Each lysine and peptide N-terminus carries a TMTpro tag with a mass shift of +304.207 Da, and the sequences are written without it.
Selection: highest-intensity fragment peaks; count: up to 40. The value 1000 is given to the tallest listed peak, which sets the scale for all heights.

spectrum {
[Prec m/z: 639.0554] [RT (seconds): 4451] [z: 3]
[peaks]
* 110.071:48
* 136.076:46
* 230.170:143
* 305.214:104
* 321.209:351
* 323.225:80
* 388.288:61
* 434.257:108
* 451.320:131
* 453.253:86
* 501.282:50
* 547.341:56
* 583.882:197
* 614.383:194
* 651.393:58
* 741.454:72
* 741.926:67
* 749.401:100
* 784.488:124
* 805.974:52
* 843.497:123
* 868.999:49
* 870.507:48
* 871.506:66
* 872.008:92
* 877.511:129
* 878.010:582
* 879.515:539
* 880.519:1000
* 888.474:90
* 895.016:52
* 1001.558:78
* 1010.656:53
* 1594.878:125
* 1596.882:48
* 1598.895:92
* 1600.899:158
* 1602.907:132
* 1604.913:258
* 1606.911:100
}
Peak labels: 451.320 (y1 +K), 614.383 (y2 +Y), 784.488 (y4 +GI), 1010.656 (y6 +LI), 583.882 (y7 2+ +R), 741.454 (y10 2+ +ISD), 434.257 (b1 +E), 547.341 (b2 +I), 749.401 (b4 +SD), 453.253 (b5 2+ +R), 651.393 (b9 2+), 888.474 (b5-NH3), 1001.558 (b6-NH3), 501.282 (b6-NH3 2+), 136.076 (Imm-Y), 305.214 (tag ion)
Proposed sequence: EISDRLIGIYK
Est. probability: 0.99
Mods: only the fixed ones; Precursor error: +0.4 ppm; Bonds covered: 7 of 10; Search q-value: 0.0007; From protein: Structural maintenance of chromosomes protein 4 (SMC4, Q9NTJ3); Termini: one end was not made by the enzyme; Order not shown by the fragments: S3-D4, G8-I9

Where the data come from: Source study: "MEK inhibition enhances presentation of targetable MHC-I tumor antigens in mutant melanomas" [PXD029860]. In terms of species, the sample is from Homo sapiens. Sample conditions: strain: SK-MEL-28; material: melanoma cells. Digestion enzyme: trypsin. Recorded with HCD fragmentation (instrument: Orbitrap Exploris 480).